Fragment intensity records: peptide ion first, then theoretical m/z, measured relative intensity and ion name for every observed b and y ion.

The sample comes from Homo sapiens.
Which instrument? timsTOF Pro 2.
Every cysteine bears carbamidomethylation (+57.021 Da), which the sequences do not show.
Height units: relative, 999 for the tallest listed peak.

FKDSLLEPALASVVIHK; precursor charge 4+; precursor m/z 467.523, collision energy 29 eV
391.20 610 b3
397.26 425 y3
496.32 538 y4
557.81 461 b10++
591.31 484 b5
682.42 579 y6
704.40 999 b6
753.46 538 y7
866.55 425 y8

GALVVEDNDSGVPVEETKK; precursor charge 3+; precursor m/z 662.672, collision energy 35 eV
242.15 194 b3
341.22 399 b4
376.26 251 y3
415.73 264 y7++
440.29 185 b5
569.33 196 b6
634.34 194 y5
684.36 185 b7
709.34 199 y13++
733.41 277 y6
773.87 178 y14++
798.40 140 b8
823.40 332 y15++
830.46 999 y7
872.93 221 y16++
929.48 258 y17++
986.55 151 y9
1057.48 242 b11
1073.58 137 y10
1188.61 124 y11
1302.65 134 y12
1417.68 70 y13

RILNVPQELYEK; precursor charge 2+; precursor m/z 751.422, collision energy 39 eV
276.16 170 y2
383.28 115 b3
439.22 506 y3
497.32 160 b4
552.30 235 y4
596.39 999 b5
681.35 115 y5
693.44 128 b6
809.40 85 y6
821.50 209 b7
906.46 213 y7
950.54 267 b8
1005.53 97 y8
1063.63 181 b9
1119.57 78 y9
1226.69 91 b10
1355.73 56 b11